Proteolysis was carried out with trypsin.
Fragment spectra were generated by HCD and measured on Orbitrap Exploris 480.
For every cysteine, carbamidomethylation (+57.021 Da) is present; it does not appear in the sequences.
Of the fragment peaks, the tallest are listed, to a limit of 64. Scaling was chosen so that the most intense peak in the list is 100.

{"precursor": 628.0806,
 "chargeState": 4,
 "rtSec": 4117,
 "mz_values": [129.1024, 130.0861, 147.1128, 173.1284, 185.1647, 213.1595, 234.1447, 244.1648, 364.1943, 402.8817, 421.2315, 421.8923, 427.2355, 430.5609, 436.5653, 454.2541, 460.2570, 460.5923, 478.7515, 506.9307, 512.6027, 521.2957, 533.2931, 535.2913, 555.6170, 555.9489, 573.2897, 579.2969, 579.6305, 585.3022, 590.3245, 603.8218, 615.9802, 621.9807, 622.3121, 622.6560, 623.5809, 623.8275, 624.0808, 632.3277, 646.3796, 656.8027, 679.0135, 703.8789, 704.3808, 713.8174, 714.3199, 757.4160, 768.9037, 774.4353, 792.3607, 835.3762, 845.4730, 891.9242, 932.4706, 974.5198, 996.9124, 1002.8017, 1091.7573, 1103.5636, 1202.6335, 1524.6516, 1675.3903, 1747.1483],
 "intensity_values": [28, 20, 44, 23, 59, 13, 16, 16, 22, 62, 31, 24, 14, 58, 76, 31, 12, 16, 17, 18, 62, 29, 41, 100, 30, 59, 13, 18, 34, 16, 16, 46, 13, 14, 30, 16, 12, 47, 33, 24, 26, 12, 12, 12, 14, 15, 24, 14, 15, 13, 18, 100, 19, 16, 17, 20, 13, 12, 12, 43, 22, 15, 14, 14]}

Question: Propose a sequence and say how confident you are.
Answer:
1. ERGRIDTGAIHTVEEAQLGELSK (firm)

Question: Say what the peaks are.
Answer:
129.1024,y1-18
130.0861,y1-17
147.1128,y1
234.1447,y2
364.1943,b6(2+)
402.8817,b11(3+)
436.5653,b12(3+)
478.7515,b9(2+)
512.6027,b14(3+)
533.2931,y5
535.2913,b10(2+)
555.6170,b15(3+)
555.9489,b15(3+) 13C
579.2969,b16(3+)
579.6305,b16(3+) 13C
603.8218,b11(2+)
621.9807,b17(3+)
622.3121,b17(3+) 13C
623.5809,p-18(4+)
623.8275,p-17(4+)
624.0808,p-17(4+) 13C
646.3796,y6
703.8789,b13(2+)
704.3808,b13(2+) 13C
757.4160,y7-17
768.9037,y14-17(2+)
774.4353,y7
845.4730,y8
932.4706,b17(2+)
974.5198,y9
1103.5636,y10
1202.6335,y11

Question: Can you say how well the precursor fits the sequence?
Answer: The mass error is 0.0 ppm, as the calculated m/z is 628.0806.

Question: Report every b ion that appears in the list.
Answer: b6, b9, b10, b11, b12, b13, b14, b15, b16 and b17.

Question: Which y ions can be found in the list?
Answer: y1, y2, y5, y6, y7, y8, y9, y10 and y11.

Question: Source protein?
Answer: Tyrosine-protein kinase (LOC113508413, A0A7E5X4A6), residues 90 to 112.